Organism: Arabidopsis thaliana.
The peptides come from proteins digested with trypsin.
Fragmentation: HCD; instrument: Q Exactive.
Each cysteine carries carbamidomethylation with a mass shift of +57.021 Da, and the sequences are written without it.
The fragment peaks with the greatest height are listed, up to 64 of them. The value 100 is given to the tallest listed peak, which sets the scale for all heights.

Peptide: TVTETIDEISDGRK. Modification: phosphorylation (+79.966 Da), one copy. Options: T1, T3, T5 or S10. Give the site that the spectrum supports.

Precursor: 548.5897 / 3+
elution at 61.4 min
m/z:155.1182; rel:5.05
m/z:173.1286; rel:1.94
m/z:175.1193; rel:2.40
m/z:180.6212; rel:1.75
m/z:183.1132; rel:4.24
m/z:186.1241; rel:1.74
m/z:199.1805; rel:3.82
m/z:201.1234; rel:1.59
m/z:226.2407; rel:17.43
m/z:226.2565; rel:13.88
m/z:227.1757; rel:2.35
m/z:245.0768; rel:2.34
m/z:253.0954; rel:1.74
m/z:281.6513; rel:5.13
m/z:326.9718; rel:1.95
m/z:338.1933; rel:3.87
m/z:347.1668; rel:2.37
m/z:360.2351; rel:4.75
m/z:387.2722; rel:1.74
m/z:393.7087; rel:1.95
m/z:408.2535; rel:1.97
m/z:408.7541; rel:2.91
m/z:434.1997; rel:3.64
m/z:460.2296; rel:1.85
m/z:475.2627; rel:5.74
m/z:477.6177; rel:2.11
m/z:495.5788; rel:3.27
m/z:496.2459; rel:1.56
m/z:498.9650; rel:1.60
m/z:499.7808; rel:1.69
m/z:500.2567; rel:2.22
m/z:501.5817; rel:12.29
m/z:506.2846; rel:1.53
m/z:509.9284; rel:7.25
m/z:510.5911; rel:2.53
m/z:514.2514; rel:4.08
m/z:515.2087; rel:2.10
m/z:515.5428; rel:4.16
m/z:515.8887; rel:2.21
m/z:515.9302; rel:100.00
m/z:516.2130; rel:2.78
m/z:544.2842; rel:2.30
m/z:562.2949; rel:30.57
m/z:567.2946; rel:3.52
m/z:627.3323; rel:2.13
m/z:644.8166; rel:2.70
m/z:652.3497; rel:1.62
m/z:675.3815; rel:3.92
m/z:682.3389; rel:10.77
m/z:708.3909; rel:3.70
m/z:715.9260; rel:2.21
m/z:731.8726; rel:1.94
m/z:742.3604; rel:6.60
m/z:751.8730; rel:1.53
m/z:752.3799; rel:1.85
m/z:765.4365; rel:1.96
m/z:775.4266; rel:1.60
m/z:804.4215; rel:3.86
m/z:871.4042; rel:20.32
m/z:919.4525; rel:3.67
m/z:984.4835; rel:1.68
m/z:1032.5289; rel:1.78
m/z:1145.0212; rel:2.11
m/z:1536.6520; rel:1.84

The fragment evidence, y12++ at 682.3389 and y13++ at 731.8726, agrees with T1 but not with T3. Agreement with y10++ at 567.2946, y12++ at 682.3389 and y13++ at 731.8726 is found for T1 but not for T5. Putting the modification on T1 matches y5++ at 281.6513, y5+ at 562.2949 and y12++ at 682.3389; putting it on S10 does not. The modification lies on T1, hence T(ph)VTETIDEISDGRK.

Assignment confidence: 0.99
Assigned peaks: 360.24 y3+, 180.62 y3++, 475.26 y4+, 562.29 y5+, 281.65 y5++, 675.38 y6+, 338.19 y6++, 804.42 y7+, 919.45 y8+, 460.23 y8++, 1032.53 y9+, 567.29 y10++, 682.34 y12++, 731.87 y13++, 544.28 y5-H2O+, 393.71 y7-H2O++, 183.11 b2-H3PO4+, 514.25 b5-H3PO4+, 627.33 b6-H3PO4+, 742.36 b7-H3PO4+, 871.40 b8-H3PO4+, 984.48 b9-H3PO4+, 253.10 a2+, 515.93 p-H3PO4+++, 173.13 int VT-CO, 201.12 int VT, 245.08 int DE